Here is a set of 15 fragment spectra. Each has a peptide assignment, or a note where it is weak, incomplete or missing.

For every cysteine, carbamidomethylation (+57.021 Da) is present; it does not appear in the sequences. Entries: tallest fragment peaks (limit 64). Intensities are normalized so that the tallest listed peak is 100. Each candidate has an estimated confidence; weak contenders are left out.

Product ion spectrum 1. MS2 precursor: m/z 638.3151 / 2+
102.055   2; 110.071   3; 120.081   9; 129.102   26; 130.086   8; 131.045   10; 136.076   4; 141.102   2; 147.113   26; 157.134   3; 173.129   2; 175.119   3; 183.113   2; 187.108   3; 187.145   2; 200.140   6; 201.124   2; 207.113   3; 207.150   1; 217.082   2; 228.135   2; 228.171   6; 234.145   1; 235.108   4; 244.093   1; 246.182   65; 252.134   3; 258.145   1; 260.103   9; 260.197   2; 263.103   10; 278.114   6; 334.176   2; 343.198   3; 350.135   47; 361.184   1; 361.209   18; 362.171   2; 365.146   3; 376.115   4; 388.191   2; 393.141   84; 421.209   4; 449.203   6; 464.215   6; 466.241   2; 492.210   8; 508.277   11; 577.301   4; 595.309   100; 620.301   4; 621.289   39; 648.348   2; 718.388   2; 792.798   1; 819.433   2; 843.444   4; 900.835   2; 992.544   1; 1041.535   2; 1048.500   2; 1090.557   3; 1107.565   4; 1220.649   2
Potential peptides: no reliable match

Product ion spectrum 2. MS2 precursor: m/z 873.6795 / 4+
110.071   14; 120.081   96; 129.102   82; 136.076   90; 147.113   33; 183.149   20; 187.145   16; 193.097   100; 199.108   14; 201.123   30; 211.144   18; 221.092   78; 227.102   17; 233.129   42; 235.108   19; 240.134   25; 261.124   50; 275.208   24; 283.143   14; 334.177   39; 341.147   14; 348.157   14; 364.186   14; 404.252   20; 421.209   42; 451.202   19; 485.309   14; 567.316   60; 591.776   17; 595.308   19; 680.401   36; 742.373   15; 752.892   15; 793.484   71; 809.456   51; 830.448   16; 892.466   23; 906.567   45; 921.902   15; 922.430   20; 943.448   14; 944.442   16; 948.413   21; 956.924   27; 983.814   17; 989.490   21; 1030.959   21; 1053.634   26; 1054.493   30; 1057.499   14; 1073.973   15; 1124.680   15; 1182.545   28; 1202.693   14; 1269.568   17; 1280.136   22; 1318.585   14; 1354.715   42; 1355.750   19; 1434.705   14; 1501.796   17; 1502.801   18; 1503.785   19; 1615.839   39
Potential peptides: none found

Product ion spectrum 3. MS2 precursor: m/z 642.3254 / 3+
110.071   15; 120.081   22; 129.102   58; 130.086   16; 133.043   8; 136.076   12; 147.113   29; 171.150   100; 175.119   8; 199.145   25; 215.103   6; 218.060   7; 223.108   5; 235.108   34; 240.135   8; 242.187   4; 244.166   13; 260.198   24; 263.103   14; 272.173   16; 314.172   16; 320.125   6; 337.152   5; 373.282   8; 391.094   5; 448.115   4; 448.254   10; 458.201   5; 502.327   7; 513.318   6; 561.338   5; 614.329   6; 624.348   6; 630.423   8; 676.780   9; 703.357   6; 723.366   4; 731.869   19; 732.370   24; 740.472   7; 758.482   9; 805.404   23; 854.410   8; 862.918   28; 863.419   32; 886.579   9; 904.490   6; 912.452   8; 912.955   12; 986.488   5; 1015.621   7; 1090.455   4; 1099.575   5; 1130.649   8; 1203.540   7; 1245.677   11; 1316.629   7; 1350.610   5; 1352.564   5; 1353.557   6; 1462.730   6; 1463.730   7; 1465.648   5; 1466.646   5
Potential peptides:
* VVDFGCDDEKQKEILK picked at isotope +2 [near certain, 99%]
Residues the ladder does not order: none
Annotation:
110.071   15 = ?; 120.081   22 = Imm-F; 129.102   58 = y_1-H2O; 130.086   16 = y_1-NH3; 133.043   8 = Imm-C(cam); 136.076   12 = ?; 147.113   29 = y_1; 171.150   100 = a_2; 175.119   8 = ?; 199.145   25 = b_2; 215.103   6 = VD internal; 218.060   7 = GC internal; 223.108   5 = ?; 235.108   34 = DF-CO internal; 240.135   8 = ?; 242.187   4 = y_2-H2O; 244.166   13 = ?; 260.198   24 = y_2; 263.103   14 = DF internal; 272.173   16 = ?; 314.172   16 = b_3; 320.125   6 = DFG internal; 337.152   5 = ?; 373.282   8 = y_3; 391.094   5 = CDD internal; 448.115   4 = GCDD internal; 448.254   10 = ?; 458.201   5 = ?; 502.327   7 = y_4; 513.318   6 = ?; 561.338   5 = ?; 614.329   6 = ?; 624.348   6 = ?; 630.423   8 = y_5; 676.780   9 = ?; 703.357   6 = y_11 2+; 723.366   4 = ?; 731.869   19 = y_12 2+; 732.370   24 = y_12 2+ isotope; 740.472   7 = y_6-H2O; 758.482   9 = y_6; 805.404   23 = y_13 2+; 854.410   8 = y_14-NH3 2+; 862.918   28 = y_14 2+; 863.419   32 = y_14 2+ isotope; 886.579   9 = y_7; 904.490   6 = ?; 912.452   8 = y_15 2+; 912.955   12 = y_15 2+ isotope; 986.488   5 = ?; 1015.621   7 = y_8; 1090.455   4 = ?; 1099.575   5 = ?; 1130.649   8 = y_9; 1203.540   7 = ?; 1245.677   11 = y_10; 1316.629   7 = ?; 1350.610   5 = ?; 1352.564   5 = ?; 1353.557   6 = ?; 1462.730   6 = y_12; 1463.730   7 = y_12 isotope; 1465.648   5 = ?; 1466.646   5 = ?

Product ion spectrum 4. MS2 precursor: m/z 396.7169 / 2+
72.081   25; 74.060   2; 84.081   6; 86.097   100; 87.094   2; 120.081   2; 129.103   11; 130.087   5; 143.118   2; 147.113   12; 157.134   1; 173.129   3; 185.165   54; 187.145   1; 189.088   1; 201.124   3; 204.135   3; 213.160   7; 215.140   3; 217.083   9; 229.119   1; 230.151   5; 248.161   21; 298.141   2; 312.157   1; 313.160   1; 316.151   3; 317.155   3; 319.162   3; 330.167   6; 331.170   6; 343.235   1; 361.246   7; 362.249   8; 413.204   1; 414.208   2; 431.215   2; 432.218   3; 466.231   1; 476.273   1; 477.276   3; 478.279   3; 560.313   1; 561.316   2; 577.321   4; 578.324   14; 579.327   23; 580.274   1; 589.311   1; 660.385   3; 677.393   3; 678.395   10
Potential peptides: no confident match

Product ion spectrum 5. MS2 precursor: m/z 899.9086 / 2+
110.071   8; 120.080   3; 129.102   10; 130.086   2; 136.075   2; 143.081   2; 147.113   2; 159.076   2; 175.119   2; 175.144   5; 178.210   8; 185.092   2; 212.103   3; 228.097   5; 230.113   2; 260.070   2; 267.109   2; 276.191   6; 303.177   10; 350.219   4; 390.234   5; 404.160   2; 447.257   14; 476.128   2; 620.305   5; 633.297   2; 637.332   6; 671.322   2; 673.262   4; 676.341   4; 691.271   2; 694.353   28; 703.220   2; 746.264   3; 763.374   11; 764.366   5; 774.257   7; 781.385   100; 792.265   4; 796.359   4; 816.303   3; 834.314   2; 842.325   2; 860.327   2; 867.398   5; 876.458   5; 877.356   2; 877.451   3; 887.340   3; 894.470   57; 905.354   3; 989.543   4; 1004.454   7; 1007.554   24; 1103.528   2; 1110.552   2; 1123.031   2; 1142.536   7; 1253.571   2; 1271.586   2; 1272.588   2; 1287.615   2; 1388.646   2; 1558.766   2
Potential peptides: none found

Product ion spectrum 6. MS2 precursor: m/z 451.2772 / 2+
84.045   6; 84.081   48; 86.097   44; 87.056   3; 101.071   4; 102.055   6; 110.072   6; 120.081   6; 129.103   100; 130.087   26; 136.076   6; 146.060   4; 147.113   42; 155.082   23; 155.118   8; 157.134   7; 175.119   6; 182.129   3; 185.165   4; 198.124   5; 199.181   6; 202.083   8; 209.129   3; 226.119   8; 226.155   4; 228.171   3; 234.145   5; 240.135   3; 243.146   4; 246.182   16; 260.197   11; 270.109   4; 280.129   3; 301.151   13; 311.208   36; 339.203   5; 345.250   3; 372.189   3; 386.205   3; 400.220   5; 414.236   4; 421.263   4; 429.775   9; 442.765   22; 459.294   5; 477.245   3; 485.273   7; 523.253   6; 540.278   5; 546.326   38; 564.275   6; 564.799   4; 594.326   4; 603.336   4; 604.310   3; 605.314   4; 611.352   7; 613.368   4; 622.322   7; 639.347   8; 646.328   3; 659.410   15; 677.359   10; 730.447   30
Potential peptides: unidentified

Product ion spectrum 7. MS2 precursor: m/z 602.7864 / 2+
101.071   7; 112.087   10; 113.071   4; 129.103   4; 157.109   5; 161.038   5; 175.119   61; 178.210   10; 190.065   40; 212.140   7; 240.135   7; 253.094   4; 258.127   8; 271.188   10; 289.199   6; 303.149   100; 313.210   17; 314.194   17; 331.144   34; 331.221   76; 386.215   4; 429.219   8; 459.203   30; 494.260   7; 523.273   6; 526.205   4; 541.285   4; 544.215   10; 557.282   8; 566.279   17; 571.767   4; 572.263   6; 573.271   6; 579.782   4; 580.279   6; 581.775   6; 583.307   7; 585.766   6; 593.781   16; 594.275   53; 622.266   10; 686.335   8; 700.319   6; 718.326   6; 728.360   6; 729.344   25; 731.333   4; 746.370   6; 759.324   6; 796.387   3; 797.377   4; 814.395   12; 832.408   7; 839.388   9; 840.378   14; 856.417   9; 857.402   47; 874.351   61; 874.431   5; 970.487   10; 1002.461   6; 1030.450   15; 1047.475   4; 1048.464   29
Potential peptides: not identified

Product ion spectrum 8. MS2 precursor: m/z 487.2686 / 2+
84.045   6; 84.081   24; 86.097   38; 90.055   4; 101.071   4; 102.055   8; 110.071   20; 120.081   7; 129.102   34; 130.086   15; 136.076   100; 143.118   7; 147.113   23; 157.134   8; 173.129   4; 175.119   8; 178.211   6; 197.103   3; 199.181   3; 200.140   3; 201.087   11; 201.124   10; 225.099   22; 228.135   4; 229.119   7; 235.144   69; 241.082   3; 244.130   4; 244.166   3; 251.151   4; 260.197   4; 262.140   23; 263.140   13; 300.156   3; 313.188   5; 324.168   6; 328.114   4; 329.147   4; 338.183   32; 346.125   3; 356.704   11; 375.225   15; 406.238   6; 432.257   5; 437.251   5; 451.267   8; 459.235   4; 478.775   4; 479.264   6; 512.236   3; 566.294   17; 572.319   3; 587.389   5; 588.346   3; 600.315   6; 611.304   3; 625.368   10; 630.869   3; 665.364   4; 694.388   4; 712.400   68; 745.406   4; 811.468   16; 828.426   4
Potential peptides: unidentified

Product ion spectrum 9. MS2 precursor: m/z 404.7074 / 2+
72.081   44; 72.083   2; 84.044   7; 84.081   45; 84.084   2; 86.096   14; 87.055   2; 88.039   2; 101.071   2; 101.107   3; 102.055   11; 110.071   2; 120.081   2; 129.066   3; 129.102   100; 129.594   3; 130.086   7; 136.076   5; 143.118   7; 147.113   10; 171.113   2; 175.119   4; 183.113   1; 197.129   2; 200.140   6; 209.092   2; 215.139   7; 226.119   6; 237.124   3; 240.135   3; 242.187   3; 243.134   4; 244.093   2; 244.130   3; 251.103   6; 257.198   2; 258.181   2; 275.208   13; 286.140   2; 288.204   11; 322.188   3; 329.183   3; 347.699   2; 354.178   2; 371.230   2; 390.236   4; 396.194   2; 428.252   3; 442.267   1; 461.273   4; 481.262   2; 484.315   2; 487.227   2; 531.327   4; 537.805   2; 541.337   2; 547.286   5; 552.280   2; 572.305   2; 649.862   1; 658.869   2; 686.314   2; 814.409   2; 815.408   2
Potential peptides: none found

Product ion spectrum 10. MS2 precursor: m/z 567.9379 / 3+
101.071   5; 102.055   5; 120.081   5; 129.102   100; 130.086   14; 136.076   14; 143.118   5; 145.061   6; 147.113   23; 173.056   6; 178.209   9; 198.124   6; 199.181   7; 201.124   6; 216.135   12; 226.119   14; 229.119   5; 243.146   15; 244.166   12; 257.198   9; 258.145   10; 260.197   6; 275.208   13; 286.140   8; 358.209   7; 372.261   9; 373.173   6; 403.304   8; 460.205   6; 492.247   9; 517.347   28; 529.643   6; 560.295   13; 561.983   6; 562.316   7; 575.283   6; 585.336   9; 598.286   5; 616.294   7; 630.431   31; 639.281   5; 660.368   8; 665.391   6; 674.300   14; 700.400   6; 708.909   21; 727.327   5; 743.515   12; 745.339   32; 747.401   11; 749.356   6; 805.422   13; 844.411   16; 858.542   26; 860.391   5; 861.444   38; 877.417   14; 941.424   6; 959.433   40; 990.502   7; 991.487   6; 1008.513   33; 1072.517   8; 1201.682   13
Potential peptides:
* KESFM(ox)QEGYNINPK picked at isotope +1 [near certain, 99%]
Residues the ladder does not order: K1-E2, S3-F4, Q6-E7, G8-Y9, N10-I11
Annotation:
101.071   5 = Imm-Q; 102.055   5 = Imm-E; 120.081   5 = Imm-F; 129.102   100 = y_1-H2O; 130.086   14 = y_1-NH3; 136.076   14 = Imm-Y; 143.118   5 = ?; 145.061   6 = ?; 147.113   23 = y_1; 173.056   6 = ?; 178.209   9 = ?; 198.124   6 = ?; 199.181   7 = ?; 201.124   6 = ?; 216.135   12 = ?; 226.119   14 = ?; 229.119   5 = ?; 243.146   15 = ?; 244.166   12 = y_2; 257.198   9 = ?; 258.145   10 = b_2; 260.197   6 = ?; 275.208   13 = ?; 286.140   8 = ?; 358.209   7 = y_3; 372.261   9 = ?; 373.173   6 = ?; 403.304   8 = ?; 460.205   6 = ?; 492.247   9 = b_4; 517.347   28 = ?; 529.643   6 = ?; 560.295   13 = ?; 561.983   6 = ?; 562.316   7 = ?; 575.283   6 = b_5-CH4SO; 585.336   9 = y_5; 598.286   5 = ?; 616.294   7 = ?; 630.431   31 = ?; 639.281   5 = b_5; 660.368   8 = ?; 665.391   6 = ?; 674.300   14 = ?; 700.400   6 = ?; 708.909   21 = ?; 727.327   5 = ?; 743.515   12 = ?; 745.339   32 = ?; 747.401   11 = ?; 749.356   6 = ?; 805.422   13 = y_7; 844.411   16 = ?; 858.542   26 = ?; 860.391   5 = ?; 861.444   38 = ?; 877.417   14 = ?; 941.424   6 = ?; 959.433   40 = ?; 990.502   7 = ?; 991.487   6 = ?; 1008.513   33 = ?; 1072.517   8 = ?; 1201.682   13 = ?

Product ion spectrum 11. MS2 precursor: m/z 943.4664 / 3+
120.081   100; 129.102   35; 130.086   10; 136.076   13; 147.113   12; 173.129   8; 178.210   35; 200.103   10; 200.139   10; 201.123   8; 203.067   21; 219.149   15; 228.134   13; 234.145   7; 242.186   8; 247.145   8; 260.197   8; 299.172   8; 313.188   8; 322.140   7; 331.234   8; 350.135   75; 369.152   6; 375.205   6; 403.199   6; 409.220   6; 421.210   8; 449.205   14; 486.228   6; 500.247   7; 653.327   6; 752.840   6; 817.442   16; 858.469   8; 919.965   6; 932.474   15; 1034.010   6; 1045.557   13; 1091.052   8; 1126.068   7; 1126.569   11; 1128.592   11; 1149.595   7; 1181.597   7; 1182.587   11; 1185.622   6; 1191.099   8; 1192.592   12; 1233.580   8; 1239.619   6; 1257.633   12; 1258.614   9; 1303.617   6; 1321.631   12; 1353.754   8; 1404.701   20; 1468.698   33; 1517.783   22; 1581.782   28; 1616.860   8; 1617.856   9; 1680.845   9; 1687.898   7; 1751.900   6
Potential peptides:
* SDFVQALNNSAVLFEM(ox)LDNKDEALK picked at isotope +1 [near certain, 98%]
Residues the ladder does not order: S1-D2, A6-L7, N19-E22
Annotation:
120.081   100 = Imm-F; 129.102   35 = y_1-H2O; 130.086   10 = y_1-NH3; 136.076   13 = ?; 147.113   12 = y_1; 173.129   8 = ?; 178.210   35 = ?; 200.103   10 = QA internal; 200.139   10 = VQ-CO internal; 201.123   8 = ?; 203.067   21 = b_2; 219.149   15 = FV-CO internal; 228.134   13 = VQ internal; 234.145   7 = ?; 242.186   8 = y_2-H2O; 247.145   8 = FV internal; 260.197   8 = y_2; 299.172   8 = VQA internal; 313.188   8 = QAL internal; 322.140   7 = a_3; 331.234   8 = y_3; 350.135   75 = b_3; 369.152   6 = ?; 375.205   6 = FVQ internal; 403.199   6 = ?; 409.220   6 = y_7 2+; 421.210   8 = a_4; 449.205   14 = b_4; 486.228   6 = ?; 500.247   7 = ?; 653.327   6 = ?; 752.840   6 = ?; 817.442   16 = y_7; 858.469   8 = ?; 919.965   6 = y_16 2+; 932.474   15 = y_8; 1034.010   6 = y_18 2+; 1045.557   13 = y_9; 1091.052   8 = ?; 1126.068   7 = y_20 2+; 1126.569   11 = y_20 2+ isotope; 1128.592   11 = y_10-CH4SO; 1149.595   7 = ?; 1181.597   7 = y_21-NH3 2+; 1182.587   11 = ?; 1185.622   6 = ?; 1191.099   8 = ?; 1192.592   12 = y_10; 1233.580   8 = ?; 1239.619   6 = y_22 2+; 1257.633   12 = y_11-CH4SO; 1258.614   9 = ?; 1303.617   6 = y_11-H2O; 1321.631   12 = y_11; 1353.754   8 = ?; 1404.701   20 = y_12-CH4SO; 1468.698   33 = y_12; 1517.783   22 = y_13-CH4SO; 1581.782   28 = y_13; 1616.860   8 = y_14-CH4SO; 1617.856   9 = y_14-CH4SO isotope; 1680.845   9 = y_14; 1687.898   7 = y_15-CH4SO; 1751.900   6 = y_15

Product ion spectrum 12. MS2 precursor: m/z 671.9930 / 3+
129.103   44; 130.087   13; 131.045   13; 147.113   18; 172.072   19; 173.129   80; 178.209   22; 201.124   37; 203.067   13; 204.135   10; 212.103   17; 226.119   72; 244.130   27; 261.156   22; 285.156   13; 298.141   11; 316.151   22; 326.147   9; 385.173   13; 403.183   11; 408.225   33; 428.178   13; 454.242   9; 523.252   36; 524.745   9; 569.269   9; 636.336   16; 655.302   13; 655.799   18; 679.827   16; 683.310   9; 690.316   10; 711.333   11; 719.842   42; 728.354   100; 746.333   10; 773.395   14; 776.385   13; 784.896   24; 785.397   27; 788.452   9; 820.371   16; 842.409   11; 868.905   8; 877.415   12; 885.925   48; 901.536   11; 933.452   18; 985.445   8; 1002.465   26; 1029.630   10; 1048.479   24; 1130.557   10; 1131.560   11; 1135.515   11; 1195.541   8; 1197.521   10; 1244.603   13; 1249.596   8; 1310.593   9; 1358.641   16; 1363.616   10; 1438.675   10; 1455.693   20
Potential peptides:
* (ac)-SISDLPNNKDNHIDFNK picked at isotope +1 [near certain, 99%]
Residues the ladder does not order: S1-I2, D10-N11
Annotation:
129.103   44 = y_1-H2O; 130.087   13 = y_1-NH3; 131.045   13 = ?; 147.113   18 = y_1; 172.072   19 = ?; 173.129   80 = IS-CO internal; 178.209   22 = ?; 201.124   37 = IS internal; 203.067   13 = SD internal; 204.135   10 = ?; 212.103   17 = PN internal; 226.119   72 = ?; 244.130   27 = y_2-NH3; 261.156   22 = y_2; 285.156   13 = ?; 298.141   11 = ISD-H2O internal; 316.151   22 = ISD internal; 326.147   9 = PNN internal; 385.173   13 = ?; 403.183   11 = ?; 408.225   33 = y_3; 428.178   13 = ?; 454.242   9 = PNNK internal; 523.252   36 = y_4; 524.745   9 = ?; 569.269   9 = PNNKD internal; 636.336   16 = y_5; 655.302   13 = ?; 655.799   18 = ?; 679.827   16 = y_11 2+; 683.310   9 = PNNKDN internal; 690.316   10 = ?; 711.333   11 = ?; 719.842   42 = y_12-NH3 2+; 728.354   100 = y_12 2+; 746.333   10 = ?; 773.395   14 = y_6; 776.385   13 = y_13-NH3 2+; 784.896   24 = y_13 2+; 785.397   27 = y_13 2+ isotope; 788.452   9 = ?; 820.371   16 = ?; 842.409   11 = y_14 2+; 868.905   8 = ?; 877.415   12 = y_15-NH3 2+; 885.925   48 = y_15 2+; 901.536   11 = ?; 933.452   18 = ?; 985.445   8 = y_8-NH3; 1002.465   26 = y_8; 1029.630   10 = ?; 1048.479   24 = ?; 1130.557   10 = y_9; 1131.560   11 = y_9 isotope; 1135.515   11 = ?; 1195.541   8 = ?; 1197.521   10 = ?; 1244.603   13 = y_10; 1249.596   8 = ?; 1310.593   9 = ?; 1358.641   16 = y_11; 1363.616   10 = ?; 1438.675   10 = y_12-NH3; 1455.693   20 = y_12

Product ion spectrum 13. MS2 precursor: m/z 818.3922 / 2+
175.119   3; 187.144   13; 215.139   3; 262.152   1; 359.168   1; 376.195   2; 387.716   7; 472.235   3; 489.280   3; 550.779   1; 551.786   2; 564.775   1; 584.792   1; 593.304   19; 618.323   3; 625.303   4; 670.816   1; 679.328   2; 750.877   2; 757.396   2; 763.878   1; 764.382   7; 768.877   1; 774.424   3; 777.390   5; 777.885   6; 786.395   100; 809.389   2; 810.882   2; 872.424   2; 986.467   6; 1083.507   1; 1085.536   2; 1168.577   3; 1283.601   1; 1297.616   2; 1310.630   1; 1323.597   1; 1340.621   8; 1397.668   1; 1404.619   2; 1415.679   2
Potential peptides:
* TIGDM(ox)VNDREINSR [near certain, 99%]
Residues the ladder does not order: T1-I2, G3-D4, V6-D8
Annotation:
175.119   3 = y_1; 187.144   13 = a_2; 215.139   3 = b_2; 262.152   1 = y_2; 359.168   1 = y_3-NH3; 376.195   2 = y_3; 387.716   7 = ?; 472.235   3 = ?; 489.280   3 = y_4; 550.779   1 = ?; 551.786   2 = y_9 2+; 564.775   1 = ?; 584.792   1 = ?; 593.304   19 = y_10-CH4SO 2+; 618.323   3 = y_5; 625.303   4 = y_10 2+; 670.816   1 = ?; 679.328   2 = ?; 750.877   2 = ?; 757.396   2 = y_6-NH3; 763.878   1 = ?; 764.382   7 = ?; 768.877   1 = ?; 774.424   3 = y_6; 777.390   5 = ?; 777.885   6 = ?; 786.395   100 = parent-CH4SO 2+; 809.389   2 = parent-H2O 2+; 810.882   2 = ?; 872.424   2 = y_7-NH3; 986.467   6 = y_8-NH3; 1083.507   1 = b_10-CH4SO; 1085.536   2 = y_9-NH3; 1168.577   3 = ?; 1283.601   1 = ?; 1297.616   2 = ?; 1310.630   1 = b_12-CH4SO; 1323.597   1 = ?; 1340.621   8 = ?; 1397.668   1 = b_13-CH4SO; 1404.619   2 = y_12-NH3; 1415.679   2 = ?

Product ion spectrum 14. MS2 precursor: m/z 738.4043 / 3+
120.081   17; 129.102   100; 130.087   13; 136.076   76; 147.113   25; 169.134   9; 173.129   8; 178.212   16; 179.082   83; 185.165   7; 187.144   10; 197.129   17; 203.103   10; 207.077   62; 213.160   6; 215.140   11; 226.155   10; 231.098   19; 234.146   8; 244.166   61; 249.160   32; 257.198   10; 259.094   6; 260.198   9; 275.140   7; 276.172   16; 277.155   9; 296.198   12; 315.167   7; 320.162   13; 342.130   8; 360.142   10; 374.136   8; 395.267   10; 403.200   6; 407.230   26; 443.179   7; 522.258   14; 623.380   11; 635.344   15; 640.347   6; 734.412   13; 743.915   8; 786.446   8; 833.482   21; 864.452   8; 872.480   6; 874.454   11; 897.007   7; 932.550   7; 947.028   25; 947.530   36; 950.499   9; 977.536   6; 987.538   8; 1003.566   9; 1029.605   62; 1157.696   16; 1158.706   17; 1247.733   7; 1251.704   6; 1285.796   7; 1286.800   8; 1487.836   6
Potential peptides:
* (ac)-YLTEETFKKPVVVIDYPK picked at isotope +2 [near certain, 99%]
Residues the ladder does not order: T3-F7
Annotation:
120.081   17 = Imm-F; 129.102   100 = y_1-H2O; 130.087   13 = y_1-NH3; 136.076   76 = Imm-Y; 147.113   25 = y_1; 169.134   9 = ?; 173.129   8 = ?; 178.212   16 = ?; 179.082   83 = ?; 185.165   7 = ?; 187.144   10 = ?; 197.129   17 = ?; 203.103   10 = ?; 207.077   62 = ?; 213.160   6 = ?; 215.140   11 = ?; 226.155   10 = y_2-H2O; 231.098   19 = ?; 234.146   8 = ?; 244.166   61 = y_2; 249.160   32 = ?; 257.198   10 = ?; 259.094   6 = ?; 260.198   9 = ?; 275.140   7 = ?; 276.172   16 = ?; 277.155   9 = ?; 296.198   12 = PVV internal; 315.167   7 = ?; 320.162   13 = ?; 342.130   8 = TEE-H2O internal; 360.142   10 = TEE internal; 374.136   8 = ?; 395.267   10 = PVVV internal; 403.200   6 = ?; 407.230   26 = y_3; 443.179   7 = ?; 522.258   14 = y_4; 623.380   11 = PVVVID internal; 635.344   15 = y_5; 640.347   6 = ?; 734.412   13 = y_6; 743.915   8 = ?; 786.446   8 = ?; 833.482   21 = y_7; 864.452   8 = ?; 872.480   6 = ?; 874.454   11 = ?; 897.007   7 = ?; 932.550   7 = y_8; 947.028   25 = y_16 2+; 947.530   36 = y_16 2+ isotope; 950.499   9 = ?; 977.536   6 = ?; 987.538   8 = ?; 1003.566   9 = y_17 2+; 1029.605   62 = y_9; 1157.696   16 = y_10; 1158.706   17 = y_10 isotope; 1247.733   7 = ?; 1251.704   6 = ?; 1285.796   7 = y_11; 1286.800   8 = y_11 isotope; 1487.836   6 = ?

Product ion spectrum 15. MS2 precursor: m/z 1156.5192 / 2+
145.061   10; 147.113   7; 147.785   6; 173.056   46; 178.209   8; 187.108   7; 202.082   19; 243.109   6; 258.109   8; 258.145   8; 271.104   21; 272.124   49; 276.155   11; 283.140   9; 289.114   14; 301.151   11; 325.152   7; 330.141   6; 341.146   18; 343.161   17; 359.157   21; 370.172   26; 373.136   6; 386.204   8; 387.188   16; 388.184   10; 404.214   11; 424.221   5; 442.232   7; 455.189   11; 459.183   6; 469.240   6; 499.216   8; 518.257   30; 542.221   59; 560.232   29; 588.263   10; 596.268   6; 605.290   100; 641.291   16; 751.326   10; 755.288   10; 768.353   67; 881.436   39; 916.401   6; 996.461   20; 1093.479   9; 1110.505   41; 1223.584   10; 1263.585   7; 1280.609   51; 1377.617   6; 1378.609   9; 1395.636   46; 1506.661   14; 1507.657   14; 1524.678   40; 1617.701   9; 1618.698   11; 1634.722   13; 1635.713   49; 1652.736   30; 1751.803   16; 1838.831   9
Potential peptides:
* (ac)-EVSN(deam)SVQEDGLNDLYSNQEK picked at isotope +1 [very likely, 90%]
Residues the ladder does not order: E1-N4
Annotation:
145.061   10 = DG-CO internal; 147.113   7 = y_1; 147.785   6 = ?; 173.056   46 = DG internal; 178.209   8 = ?; 187.108   7 = VS internal; 202.082   19 = SN internal; 243.109   6 = NQ internal; 258.109   8 = QE internal; 258.145   8 = y_2-H2O; 271.104   21 = ?; 272.124   49 = ?; 276.155   11 = y_2; 283.140   9 = ?; 289.114   14 = ?; 301.151   11 = ?; 325.152   7 = ?; 330.141   6 = SNQ internal; 341.146   18 = ?; 343.161   17 = LND internal; 359.157   21 = ?; 370.172   26 = ?; 373.136   6 = QED internal; 386.204   8 = y_3-H2O; 387.188   16 = y_3-NH3; 388.184   10 = ?; 404.214   11 = y_3; 424.221   5 = ?; 442.232   7 = ?; 455.189   11 = ?; 459.183   6 = SNQE internal; 469.240   6 = ?; 499.216   8 = ?; 518.257   30 = y_4; 542.221   59 = ?; 560.232   29 = ?; 588.263   10 = y_5-NH3; 596.268   6 = ?; 605.290   100 = y_5; 641.291   16 = ?; 751.326   10 = y_6-NH3; 755.288   10 = ?; 768.353   67 = y_6; 881.436   39 = y_7; 916.401   6 = ?; 996.461   20 = y_8; 1093.479   9 = y_9-NH3; 1110.505   41 = y_9; 1223.584   10 = y_10; 1263.585   7 = y_11-NH3; 1280.609   51 = y_11; 1377.617   6 = y_12-H2O; 1378.609   9 = y_12-NH3; 1395.636   46 = y_12; 1506.661   14 = y_13-H2O; 1507.657   14 = y_13-NH3; 1524.678   40 = y_13; 1617.701   9 = ?; 1618.698   11 = ?; 1634.722   13 = y_14-H2O; 1635.713   49 = y_14-NH3; 1652.736   30 = y_14; 1751.803   16 = y_15; 1838.831   9 = y_16

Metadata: The material is from Borreliella burgdorferi.